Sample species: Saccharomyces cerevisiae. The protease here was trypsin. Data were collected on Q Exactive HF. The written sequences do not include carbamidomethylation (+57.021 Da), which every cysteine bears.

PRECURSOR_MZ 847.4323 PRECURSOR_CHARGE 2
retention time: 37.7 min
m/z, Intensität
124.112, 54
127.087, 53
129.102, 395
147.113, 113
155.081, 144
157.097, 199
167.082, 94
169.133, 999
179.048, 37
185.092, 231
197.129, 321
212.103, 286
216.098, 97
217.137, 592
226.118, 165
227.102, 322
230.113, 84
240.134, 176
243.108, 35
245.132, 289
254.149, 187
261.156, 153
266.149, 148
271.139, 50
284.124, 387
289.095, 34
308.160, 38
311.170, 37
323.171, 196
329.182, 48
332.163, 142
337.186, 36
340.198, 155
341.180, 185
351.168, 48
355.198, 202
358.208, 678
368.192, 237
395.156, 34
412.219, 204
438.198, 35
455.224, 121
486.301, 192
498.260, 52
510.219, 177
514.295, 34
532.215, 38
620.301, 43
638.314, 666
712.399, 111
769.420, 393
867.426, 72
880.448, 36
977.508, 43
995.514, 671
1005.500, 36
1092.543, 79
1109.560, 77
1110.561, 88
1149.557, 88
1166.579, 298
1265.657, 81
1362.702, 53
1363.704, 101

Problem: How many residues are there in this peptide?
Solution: Length: 16 residues.

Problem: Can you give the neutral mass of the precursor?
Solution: The expression (m/z − 1.00728) × 2 evaluates to 1692.850 Da.

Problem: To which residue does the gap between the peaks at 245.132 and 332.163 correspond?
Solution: The gap equals 87.031 and corresponds to serine (S), which has a residue mass of 87.032.

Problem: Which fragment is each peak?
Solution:
147.113 → y(1)
261.156 → y(2)
358.208 → y(3)
486.301 → y(4)
712.399 → y(6)
769.420 → y(7)
995.514 → y(9)
498.260 → y(9)^2+
1109.560 → y(10)
1166.579 → y(11)
1265.657 → y(12)
1362.702 → y(13)
245.132 → b(2)
332.163 → b(3)
129.102 → y(1)-18
340.198 → y(3)-18
341.180 → y(3)-17
880.448 → y(8)-18
977.508 → y(9)-18
1149.557 → y(11)-17
217.137 → a(2)
254.149 → PVG internal
271.139 → VGN internal
284.124 → PEG internal
337.186 → PEK-18 internal
355.198 → PEK internal
368.192 → PVGN internal
412.219 → GPEK internal
510.219 → PEGPE internal
638.314 → PEGPEK internal
1110.561 → y(10) M+1

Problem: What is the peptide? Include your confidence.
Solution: IMSPVGNPEGPEKPNK
Est. probability: 0.99
Lower-ranked matches: -

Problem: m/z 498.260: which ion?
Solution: The signal at m/z 498.260 is annotated y(9)^2+: the last 9 residues (PEGPEKPNK), charge 2+.